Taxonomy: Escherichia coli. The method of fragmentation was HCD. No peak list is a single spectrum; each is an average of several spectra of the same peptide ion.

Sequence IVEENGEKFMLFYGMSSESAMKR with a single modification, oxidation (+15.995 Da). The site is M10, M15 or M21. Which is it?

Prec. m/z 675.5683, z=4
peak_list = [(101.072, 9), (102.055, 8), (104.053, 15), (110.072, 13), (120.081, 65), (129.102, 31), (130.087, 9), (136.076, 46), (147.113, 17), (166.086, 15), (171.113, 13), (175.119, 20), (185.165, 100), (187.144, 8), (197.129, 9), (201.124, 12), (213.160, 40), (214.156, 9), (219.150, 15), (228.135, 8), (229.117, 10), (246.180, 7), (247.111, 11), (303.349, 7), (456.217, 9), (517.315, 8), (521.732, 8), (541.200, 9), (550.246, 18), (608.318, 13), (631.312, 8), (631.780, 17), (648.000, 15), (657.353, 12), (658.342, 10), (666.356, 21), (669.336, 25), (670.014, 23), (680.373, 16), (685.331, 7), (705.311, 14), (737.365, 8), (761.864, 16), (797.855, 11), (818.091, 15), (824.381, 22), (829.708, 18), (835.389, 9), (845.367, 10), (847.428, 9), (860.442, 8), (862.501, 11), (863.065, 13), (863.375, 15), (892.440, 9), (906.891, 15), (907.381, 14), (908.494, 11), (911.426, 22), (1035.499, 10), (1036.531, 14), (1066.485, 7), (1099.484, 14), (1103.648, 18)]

The modification lies on M21, hence IVEENGEKFMLFYGMSSESAM(ox)KR. Ion evidence (y5+ at 608.318, y7+ at 824.381 and y8+ at 911.426) fits M21, not M15. What is seen for y10++ at 550.246, y7+ at 824.381 and y8+ at 911.426 fits M21 and does not fit M10.

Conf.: 99%
Annotated peaks: 175.12 -> y1+ +R; 608.32 -> y5+; 737.37 -> y6+ +E; 824.38 -> y7+ +S; 911.43 -> y8+ +S; 456.22 -> y8++; 521.73 -> y9++ +M; 1099.48 -> y10+ +G; 550.25 -> y10++; 631.78 -> y11++ +Y; 705.31 -> y12++ +F; 761.86 -> y13++ +L; 829.71 -> y21+++; 213.16 -> b2+ +IV; 847.43 -> y8-CH4SO+; 1035.50 -> y10-CH4SO+; 185.17 -> a2+; 201.12 -> int VE-CO; 229.12 -> int VE; 102.06 -> immonium E; 104.05 -> immonium M; 120.08 -> immonium F; 136.08 -> immonium Y